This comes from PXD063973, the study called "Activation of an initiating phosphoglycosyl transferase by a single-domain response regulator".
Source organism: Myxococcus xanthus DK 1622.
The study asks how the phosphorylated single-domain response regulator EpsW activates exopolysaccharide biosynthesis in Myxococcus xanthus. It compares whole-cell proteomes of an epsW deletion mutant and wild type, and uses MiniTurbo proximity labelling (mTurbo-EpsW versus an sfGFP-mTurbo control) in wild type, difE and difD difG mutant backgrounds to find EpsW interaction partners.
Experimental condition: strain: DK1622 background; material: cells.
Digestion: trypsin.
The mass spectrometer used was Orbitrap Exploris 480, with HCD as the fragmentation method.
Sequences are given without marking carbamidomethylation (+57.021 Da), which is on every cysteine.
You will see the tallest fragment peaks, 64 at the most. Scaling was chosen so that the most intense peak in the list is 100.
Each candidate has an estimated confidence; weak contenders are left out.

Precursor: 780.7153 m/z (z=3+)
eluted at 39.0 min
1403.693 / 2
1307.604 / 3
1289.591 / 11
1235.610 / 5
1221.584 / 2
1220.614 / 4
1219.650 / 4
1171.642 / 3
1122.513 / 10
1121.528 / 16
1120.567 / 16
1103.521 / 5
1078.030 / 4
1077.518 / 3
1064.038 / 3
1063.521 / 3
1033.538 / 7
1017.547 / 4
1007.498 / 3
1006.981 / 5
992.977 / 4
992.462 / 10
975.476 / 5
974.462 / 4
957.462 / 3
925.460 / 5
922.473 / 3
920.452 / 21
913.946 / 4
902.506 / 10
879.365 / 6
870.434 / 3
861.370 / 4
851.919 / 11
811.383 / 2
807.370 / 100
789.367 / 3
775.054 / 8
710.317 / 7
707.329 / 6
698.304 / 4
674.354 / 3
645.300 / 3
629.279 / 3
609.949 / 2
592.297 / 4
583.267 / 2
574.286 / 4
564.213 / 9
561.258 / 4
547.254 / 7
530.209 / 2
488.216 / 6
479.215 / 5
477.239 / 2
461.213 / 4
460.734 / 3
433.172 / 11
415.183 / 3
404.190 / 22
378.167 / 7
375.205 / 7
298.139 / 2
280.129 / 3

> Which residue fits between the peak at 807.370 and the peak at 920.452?
With a residue mass of 113.084, leucine or isoleucine (L/I) matches the gap of 113.082.

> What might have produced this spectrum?
TEFTLDN[Deamidated]GLEVSLLPYGDMPK (95%)

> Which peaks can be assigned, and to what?
375.205 y3 | 378.167 b3 | 404.190 y7++ | 415.183 int N[Deamidated]GLE | 433.172 int PYGD | 460.734 y8++ | 479.215 b4 | 547.254 y5 | 564.213 int PYGDM | 574.286 b5-H2O | 592.297 b5 | 707.329 b6 | 710.317 y6 | 789.367 y7-H2O | 807.370 y7 | 861.370 b8-H2O | 879.365 b8 | 920.452 y8 | 922.473 y17-H2O++ | 974.462 b9-H2O | 992.462 b9 | 1033.538 y9 | 1120.567 y10 | 1219.650 y11 | 1289.591 b12-H2O | 1307.604 b12

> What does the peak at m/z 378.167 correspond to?
m/z: 378.167 | Ion: b3 | Description: the first 3 residues (TEF), charge 1+

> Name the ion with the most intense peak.
The peak at m/z 807.370 belongs to y7, i.e. the last 7 residues (PYGDMPK), charge 1+.

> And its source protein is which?
Peptidase, M16 (Pitrilysin) family (MXAN_1624, Q1DBU7), residues 54 to 74.